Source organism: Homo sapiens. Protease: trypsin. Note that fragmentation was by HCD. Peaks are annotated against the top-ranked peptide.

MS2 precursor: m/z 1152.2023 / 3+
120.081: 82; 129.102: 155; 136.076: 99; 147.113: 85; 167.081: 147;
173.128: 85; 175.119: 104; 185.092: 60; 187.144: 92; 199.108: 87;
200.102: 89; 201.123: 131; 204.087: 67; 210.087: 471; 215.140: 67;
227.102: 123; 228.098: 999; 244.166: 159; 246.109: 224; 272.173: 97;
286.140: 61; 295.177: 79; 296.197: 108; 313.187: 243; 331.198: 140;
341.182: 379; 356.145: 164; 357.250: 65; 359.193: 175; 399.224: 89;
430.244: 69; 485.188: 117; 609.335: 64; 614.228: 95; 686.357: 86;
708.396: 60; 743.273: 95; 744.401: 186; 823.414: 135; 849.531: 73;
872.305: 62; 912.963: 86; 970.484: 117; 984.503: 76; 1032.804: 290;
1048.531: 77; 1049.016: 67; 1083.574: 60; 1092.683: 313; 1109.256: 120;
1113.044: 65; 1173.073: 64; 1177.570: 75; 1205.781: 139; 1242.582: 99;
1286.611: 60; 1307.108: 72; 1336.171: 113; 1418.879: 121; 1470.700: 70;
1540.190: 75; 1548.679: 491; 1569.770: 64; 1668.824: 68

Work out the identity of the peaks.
{"175.119": "y1", "272.173": "y2", "430.244": "y4", "686.357": "y6", "823.414": "y7", "970.484": "y8", "1083.574": "y9", "1470.700": "y12", "1569.770": "y13", "1668.824": "y14", "912.963": "y16(2+)", "1048.531": "y19(2+)", "1113.044": "y20(2+)", "1177.570": "y21(2+)", "1548.679": "y27(2+)", "1032.804": "y27(3+)", "246.109": "b2", "359.193": "b3", "1540.190": "y27-NH3(2+)", "228.098": "b2-H2O", "341.182": "b3-H2O", "331.198": "a3", "187.144": "internal TI-CO", "199.108": "internal TP", "200.102": "internal AAG", "215.140": "internal TI", "227.102": "internal PE", "356.145": "internal PEE", "485.188": "internal PEEE", "614.228": "internal PEEEE", "743.273": "internal PEEEEE", "120.081": "immonium F"}

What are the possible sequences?
[Carbamyl]-TTIPEEEEEEEEAAGVVVEEELFHQQGTPR (high, 99%)